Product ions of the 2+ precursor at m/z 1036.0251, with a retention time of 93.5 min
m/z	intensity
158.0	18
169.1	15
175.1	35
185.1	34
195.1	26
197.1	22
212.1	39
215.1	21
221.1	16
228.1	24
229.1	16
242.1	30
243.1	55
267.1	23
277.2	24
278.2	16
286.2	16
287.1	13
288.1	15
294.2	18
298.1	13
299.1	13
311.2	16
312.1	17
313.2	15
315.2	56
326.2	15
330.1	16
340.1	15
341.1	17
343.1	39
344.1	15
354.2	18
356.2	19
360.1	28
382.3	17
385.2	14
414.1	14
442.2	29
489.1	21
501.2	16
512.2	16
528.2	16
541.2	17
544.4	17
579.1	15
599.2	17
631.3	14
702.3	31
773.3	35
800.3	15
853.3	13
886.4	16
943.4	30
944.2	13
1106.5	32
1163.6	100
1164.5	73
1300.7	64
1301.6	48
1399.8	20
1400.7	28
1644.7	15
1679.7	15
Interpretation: LESPGGMVHGYGLAASQLQR
P(correct): 99%
PTMs: none | Formula: C89H143N27O28S | Bonds covered: 15 of 19 | Protein match: Probable protease SohB (sohB, P0AG14) | Protein's organism: Escherichia coli | Precursor neutral mass: 2070.036 Da | Residues whose order the peaks leave open: L1-E2, Q17-Q19
Explained peaks:
158.0  y1-NH3
175.1  y1
215.1  a2
243.1  b2
286.2  y2-NH3
312.1  b3-H2O
330.1  b3
541.2  b6
544.4  y4
631.3  y5
702.3  y6
773.3  y7
886.4  y8
943.4  y9
1106.5  y10
1163.6  y11
1164.5  y11 isotope
1300.7  y12
1301.6  y12 isotope
1399.8  y13
1644.7  y16

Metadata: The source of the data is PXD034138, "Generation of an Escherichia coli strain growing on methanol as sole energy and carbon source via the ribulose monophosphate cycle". Taxonomy: Escherichia coli. Experimental condition: material: cells. Protease: trypsin. Instrument used: Orbitrap Fusion Lumos. MS2 resolution: low (0.5 m/z tolerance).